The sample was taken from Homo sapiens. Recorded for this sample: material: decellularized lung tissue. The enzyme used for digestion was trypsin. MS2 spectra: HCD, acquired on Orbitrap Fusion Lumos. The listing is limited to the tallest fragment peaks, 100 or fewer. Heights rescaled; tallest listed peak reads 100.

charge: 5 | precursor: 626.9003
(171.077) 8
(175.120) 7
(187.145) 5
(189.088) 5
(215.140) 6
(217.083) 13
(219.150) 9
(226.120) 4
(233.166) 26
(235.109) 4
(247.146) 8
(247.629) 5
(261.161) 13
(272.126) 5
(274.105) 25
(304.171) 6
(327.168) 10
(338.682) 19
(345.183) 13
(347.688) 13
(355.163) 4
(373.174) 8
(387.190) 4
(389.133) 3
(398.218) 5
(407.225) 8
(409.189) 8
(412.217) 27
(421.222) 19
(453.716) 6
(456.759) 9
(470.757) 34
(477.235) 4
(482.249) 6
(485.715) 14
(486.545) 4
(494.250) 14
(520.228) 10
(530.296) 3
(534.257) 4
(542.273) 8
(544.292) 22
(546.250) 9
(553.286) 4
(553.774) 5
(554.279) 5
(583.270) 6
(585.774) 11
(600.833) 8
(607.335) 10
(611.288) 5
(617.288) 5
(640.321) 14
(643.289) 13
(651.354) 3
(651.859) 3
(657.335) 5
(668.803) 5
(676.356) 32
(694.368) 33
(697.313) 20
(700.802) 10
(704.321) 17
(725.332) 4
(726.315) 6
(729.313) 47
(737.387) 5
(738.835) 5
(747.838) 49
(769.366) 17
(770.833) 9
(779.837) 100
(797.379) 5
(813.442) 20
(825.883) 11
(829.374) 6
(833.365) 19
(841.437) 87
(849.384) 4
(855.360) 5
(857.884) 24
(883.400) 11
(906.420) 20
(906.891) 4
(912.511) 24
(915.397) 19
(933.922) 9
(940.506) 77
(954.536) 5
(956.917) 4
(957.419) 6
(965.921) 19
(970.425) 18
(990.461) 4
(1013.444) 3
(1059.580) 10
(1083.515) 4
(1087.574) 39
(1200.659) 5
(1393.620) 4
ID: RHAELSFVFLTDGVTGN[+0.9840]DSLHESAHSM[+15.9949]R
Reliability: near certain, 98%
Also possible: none in contention
Mods: deamidation on N17 and oxidation on M27
Formula: C133H204N40O46S
Calculated mass: 3129.4574 Da
Precursor mass error: +2.5 ppm
Matched intensity: 91%
Bond coverage: 23 of 27
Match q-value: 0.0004
Protein match: Collagen alpha-2(VI) chain (COL6A2, P12110)
Position in protein: 938-965
Protein's organism: Homo sapiens
Precursor neutral mass: 3129.465 Da
Order taken from the database: R1-E4, S26-M27
Peak annotations: y(1) at 175.12, LT-CO internal at 187.15, TD-CO internal at 189.09, LT internal at 215.14, TD internal at 217.08, FV-CO internal at 219.15, FL-CO internal at 233.17, SF internal at 235.11, FV internal at 247.15, b(4)^2 at 247.63, FL internal at 261.16, DGV internal at 272.13, TDG internal at 274.11, b(5)^2 at 304.17, b(6)-H2O^2 at 338.68, b(6)^2 at 347.69, TDGV internal at 373.17, LTDG internal at 387.19, TGN[+0.9840]D internal at 389.13, y(3) at 409.19, b(7)-H2O^2 at 412.22, b(7)^2 at 421.22, y(8)-CH4SO^2 at 453.72, b(8)^2 at 470.76, ELSF internal at 477.24, y(4)-CH4SO at 482.25, y(8)^2 at 485.72, y(13)^3 at 486.55, b(4) at 494.25, y(14)^3 at 520.23, b(9)^2 at 544.29, y(4) at 546.25, y(5)-CH4SO at 553.29, y(10)-CH4SO^2 at 553.77, y(10)-CH4SO^2 isotope at 554.28, y(10)^2 at 585.77, b(10)^2 at 600.83, b(5) at 607.34, y(11)-CH4SO^2 at 611.29, y(5) at 617.29, y(6)-CH4SO at 640.32, y(11)^2 at 643.29, b(11)^2 at 651.35, b(11)^2 isotope at 651.86, y(12)-CH4SO^2 at 668.80, b(6)-H2O at 676.36, b(6) at 694.37, y(13)-CH4SO^2 at 697.31, y(12)^2 at 700.80, y(6) at 704.32, y(13)^2 at 729.31, b(13)^2 at 737.39, y(14)-CH4SO^2 at 747.84, y(7)-CH4SO at 769.37, y(14)-H2O^2 at 770.83, y(14)^2 at 779.84, a(7) at 813.44, y(16)-CH4SO^2 at 825.88, y(15)^2 at 829.37, y(7) at 833.37, b(7) at 841.44, y(16)^2 at 857.88, y(17)-CH4SO^2 at 883.40, y(8)-CH4SO at 906.42, y(17)-NH3^2 at 906.89, a(8) at 912.51, y(17)^2 at 915.40, y(18)-CH4SO^2 at 933.92, b(8) at 940.51, y(18)-H2O^2 at 956.92, y(18)-H2O^2 isotope at 957.42, y(18)^2 at 965.92, y(8) at 970.43, a(9) at 1059.58, y(9) at 1083.52, b(9) at 1087.57, b(10) at 1200.66, y(13)-CH4SO at 1393.62